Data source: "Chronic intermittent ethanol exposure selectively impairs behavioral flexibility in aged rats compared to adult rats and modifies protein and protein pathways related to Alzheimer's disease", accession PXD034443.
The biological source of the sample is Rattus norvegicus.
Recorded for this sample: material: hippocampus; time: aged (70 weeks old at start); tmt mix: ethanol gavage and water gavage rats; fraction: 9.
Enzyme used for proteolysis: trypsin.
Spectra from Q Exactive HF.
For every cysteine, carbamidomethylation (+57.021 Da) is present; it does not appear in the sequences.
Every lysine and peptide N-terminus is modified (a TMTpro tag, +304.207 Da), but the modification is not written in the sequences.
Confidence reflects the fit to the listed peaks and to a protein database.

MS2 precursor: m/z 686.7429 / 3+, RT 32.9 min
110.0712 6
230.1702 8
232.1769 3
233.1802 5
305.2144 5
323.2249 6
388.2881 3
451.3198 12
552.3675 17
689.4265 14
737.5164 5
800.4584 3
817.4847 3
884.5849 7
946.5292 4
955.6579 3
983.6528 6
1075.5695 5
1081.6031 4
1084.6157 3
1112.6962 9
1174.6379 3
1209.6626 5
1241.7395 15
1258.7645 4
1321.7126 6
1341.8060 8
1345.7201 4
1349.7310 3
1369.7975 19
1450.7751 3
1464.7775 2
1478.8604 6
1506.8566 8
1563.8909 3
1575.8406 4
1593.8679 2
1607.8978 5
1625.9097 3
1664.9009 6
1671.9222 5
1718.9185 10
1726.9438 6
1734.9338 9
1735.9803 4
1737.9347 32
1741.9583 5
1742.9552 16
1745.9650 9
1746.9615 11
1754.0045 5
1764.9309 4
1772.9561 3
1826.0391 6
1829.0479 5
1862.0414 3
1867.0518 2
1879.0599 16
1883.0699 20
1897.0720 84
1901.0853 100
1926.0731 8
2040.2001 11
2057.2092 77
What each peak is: {"y1": 451.32, "y2": 552.37, "y3": 689.43, "y4": 817.48, "y5": 946.53, "y6": 1075.57, "y7": 1174.64, "y8": 1321.71, "b1": 737.52, "b2": 884.58, "b3": 983.65, "b4": 1112.70, "b5": 1241.74, "b6": 1369.80, "b7": 1506.86, "b8": 1607.90, "y4-NH3": 800.46, "a3": 955.66, "a6": 1341.81, "a7": 1478.86, "H immonium": 110.07, "intact tag": 305.21}
Best candidate: KFVEEQHTK
ID confidence: 99%
Mods: only the fixed ones; Chemical formula: C75[13C]21H155N17[15N]6O25; Calculated mass: 2057.2091 Da; Precursor error: -1.1 ppm; Matched intensity: 25%; Bond coverage: 8 of 8; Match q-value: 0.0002; From protein: Synapse-associated protein 1 (Syap1, A6K2N4); Protein positions: 119-127; Organism: Rattus norvegicus; Measured neutral mass: 2057.207 Da